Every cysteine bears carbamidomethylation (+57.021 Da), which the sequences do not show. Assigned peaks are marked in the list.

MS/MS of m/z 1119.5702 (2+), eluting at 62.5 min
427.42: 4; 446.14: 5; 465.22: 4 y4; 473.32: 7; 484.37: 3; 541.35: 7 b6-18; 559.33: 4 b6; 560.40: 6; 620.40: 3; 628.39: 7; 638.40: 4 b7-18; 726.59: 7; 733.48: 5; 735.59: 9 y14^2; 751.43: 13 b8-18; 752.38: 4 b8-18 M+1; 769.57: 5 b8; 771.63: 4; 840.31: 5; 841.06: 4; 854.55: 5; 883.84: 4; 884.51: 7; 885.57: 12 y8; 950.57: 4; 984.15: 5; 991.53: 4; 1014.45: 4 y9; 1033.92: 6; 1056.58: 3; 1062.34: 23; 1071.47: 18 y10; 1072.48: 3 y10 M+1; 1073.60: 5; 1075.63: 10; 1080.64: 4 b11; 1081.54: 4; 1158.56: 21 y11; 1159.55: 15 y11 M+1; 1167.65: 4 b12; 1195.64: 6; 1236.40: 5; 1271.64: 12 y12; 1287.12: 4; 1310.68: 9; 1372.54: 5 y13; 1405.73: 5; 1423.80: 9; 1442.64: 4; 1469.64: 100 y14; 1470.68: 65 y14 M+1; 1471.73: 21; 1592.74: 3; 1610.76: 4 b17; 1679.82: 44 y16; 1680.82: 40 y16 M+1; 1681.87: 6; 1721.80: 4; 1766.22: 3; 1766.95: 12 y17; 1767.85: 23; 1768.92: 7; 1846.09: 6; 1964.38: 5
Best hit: SGTLLSPIPTLSGEGSLYACSK - confident, 99%
Modified residues: only the fixed ones
Formula: C97H160N24O34S
Monoisotopic mass: 2237.1249 Da
Share of listed intensity explained: 61%
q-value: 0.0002
Precursor neutral mass: 2237.126 Da
Stretches of unproven order: S1-L5, P7-I8, G15-L17, A19-K22

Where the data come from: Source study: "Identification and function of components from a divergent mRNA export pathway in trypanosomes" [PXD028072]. Material from Trypanosoma cruzi Dm28c was analysed. Conditions of this sample: strain: Dm28c; genotype: wild type. The enzyme used for digestion was trypsin. Mass spectrometer used: LTQ Orbitrap XL ETD. Fragments were measured at unit resolution, so match them within 0.5 m/z.